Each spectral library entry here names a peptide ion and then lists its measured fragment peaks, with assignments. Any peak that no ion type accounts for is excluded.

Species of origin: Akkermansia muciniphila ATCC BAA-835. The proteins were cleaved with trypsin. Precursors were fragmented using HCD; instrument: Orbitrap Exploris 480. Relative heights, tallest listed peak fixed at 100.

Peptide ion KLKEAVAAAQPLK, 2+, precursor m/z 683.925
101.107  6 a1
129.102  100 y1-18
130.086  7 y1-17
147.113  21 y1
183.149  10 int PL-28
211.144  8 int PL
224.176  5 b2-18
242.186  22 b2
260.197  6 y2
357.250  84 y3
370.281  15 b3
467.299  5 y4-18
468.285  8 y4-17
481.314  15 b4-18
485.309  6 y4
499.327  8 b4
505.804  11 b10^2+
554.328  8 b11^2+
556.347  11 y5
563.334  54 y11^2+
570.364  11 b5
610.868  4 b12^2+
611.373  5 b12^2+ isotope
627.384  18 y6
669.431  20 b6
674.920  7 parent-18^2+
675.412  21 parent-17^2+
698.420  41 y7
740.466  14 b7
797.489  28 y8
811.503  11 b8
868.525  44 y9
882.535  18 b9
979.559  6 y10-18
993.581  5 b10-17
997.568  55 y10
1010.600  55 b10
1125.661  34 y11
1220.739  5 b12
1221.741  6 b12 isotope
1238.747  15 y12
ID confidence: secure, 99%

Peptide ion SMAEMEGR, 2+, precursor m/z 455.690
104.052  6 M immonium
158.092  6 y1-17
175.119  10 y1
191.085  40 a2
219.080  19 b2
232.141  9 y2
361.179  5 y3
492.223  21 y4
621.263  27 y5
692.302  100 y6
ID confidence: secure, 99%

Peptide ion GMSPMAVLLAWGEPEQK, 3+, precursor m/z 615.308
129.102  54 y1-18
159.091  76 W immonium
161.074  28 a2
189.070  28 b2
275.172  12 y2
276.102  21 b3
300.139  18 int PMA
399.205  16 int PMAV
428.695  19 y7-17^2+
437.205  12 y7^2+
501.267  98 y4
512.291  13 int PMAVL
674.302  14 b7
687.332  100 y6
727.384  19 y13-18^2+
787.391  11 b8
873.407  58 y7
944.454  41 y8
1057.529  11 y9
1170.616  15 y10
ID confidence: secure, 99%

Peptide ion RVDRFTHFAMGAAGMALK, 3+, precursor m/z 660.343
104.053  21 M immonium
110.071  7 H immonium
120.081  5 b2-17^2+
129.102  61 y1-18
130.086  23 y1-17
147.113  47 y1
242.186  4 y2-18
260.197  24 y2
331.234  11 y3
371.204  8 b3
448.231  5 b7-17^2+
530.276  6 b8^2+
557.286  5 b9-17^2+
565.796  5 b9^2+
631.318  4 b10^2+
654.340  10 parent-18^3+
654.669  25 parent-17^3+
695.346  14 b12^2+
718.391  6 y8
730.864  10 b13^2+
750.861  9 b14-17^2+
759.376  83 b14^2+
816.385  5 b15-17^2+
824.896  62 b15^2+
849.429  4 y9
851.907  7 b16-17^2+
860.417  100 b16^2+
902.960  19 y17-18^2+
916.958  32 b17^2+
920.471  6 y10
ID confidence: secure, 99%

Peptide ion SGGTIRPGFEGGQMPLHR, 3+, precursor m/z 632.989
101.071  6 Q immonium
104.053  9 M immonium
110.071  3 H immonium
117.066  8 a2
120.081  3 F immonium
145.061  14 b2
175.119  13 y1
186.088  4 int GQ
202.081  7 b3
243.109  4 int GGQ
261.661  21 y4^2+
285.119  4 b4-18
303.130  7 b4
312.177  7 y2
327.181  5 y5^2+
382.700  5 y6-17^2+
419.724  3 y7^2+
425.263  6 y3
439.718  4 y8-17^2+
448.232  8 y8^2+
501.753  4 b10^2+
522.314  100 y4
530.261  3 b11^2+
558.776  7 b12^2+
572.315  21 b6
603.975  4 y17^3+
613.798  4 b13-18^2+
622.799  7 b13^2+
626.985  4 parent-18^3+
653.355  31 y5
663.326  5 y12^2+
726.389  5 b8
732.868  4 y13-17^2+
741.375  10 y13^2+
781.414  7 y6
789.409  4 y14-17^2+
797.916  20 y14^2+
838.441  7 y7
845.466  3 a9
848.439  14 y15^2+
868.442  6 y16-17^2+
873.456  12 b9
876.954  34 y16^2+
895.455  21 y8
905.463  21 y17^2+
974.509  3 a10
1002.499  17 b10
1024.497  3 y9
1059.530  6 b11
1116.543  13 b12
1216.604  4 a13
1244.598  16 b13
1325.640  4 y12
1347.649  4 a14
1375.630  7 b14
ID confidence: secure, 99%